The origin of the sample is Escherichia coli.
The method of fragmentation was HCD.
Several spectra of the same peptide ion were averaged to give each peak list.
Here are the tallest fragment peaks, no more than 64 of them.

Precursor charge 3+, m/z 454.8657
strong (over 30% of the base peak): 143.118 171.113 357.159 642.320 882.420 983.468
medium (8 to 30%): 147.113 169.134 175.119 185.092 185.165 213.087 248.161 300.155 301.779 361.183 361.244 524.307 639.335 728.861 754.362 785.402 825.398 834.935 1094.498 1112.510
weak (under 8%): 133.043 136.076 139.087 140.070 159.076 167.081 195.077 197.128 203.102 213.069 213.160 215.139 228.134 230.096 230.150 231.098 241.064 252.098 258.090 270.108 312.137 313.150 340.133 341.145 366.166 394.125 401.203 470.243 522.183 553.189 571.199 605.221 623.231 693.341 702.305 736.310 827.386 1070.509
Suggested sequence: GLET(+79.97)GADDYITK - secure, 99%
PTMs: phosphorylation on T4; Chemical formula: C55H88N13O25P; Bond coverage: 10 of 11; Source protein: Phosphate regulon transcriptional regulatory protein PhoB (phoB, P0AFJ5); Species: Escherichia coli; Order not shown by the fragments: G1-L2
Fragment annotation: 143.118 is a2 | 171.113 is b2 | 882.420 is y8 | 248.161 is y2 | 754.362 is y6 | 825.398 is y7 | 524.307 is y4 | 639.335 is y5 | 300.155 is b3 | 361.244 is y3 | 1094.498 is y10-H3PO4 | 147.113 is y1 | 197.128 is internal IT-H2O | 136.076 is imm Y | 215.139 is internal IT | 230.150 is y2-H2O | 394.125 is internal DDY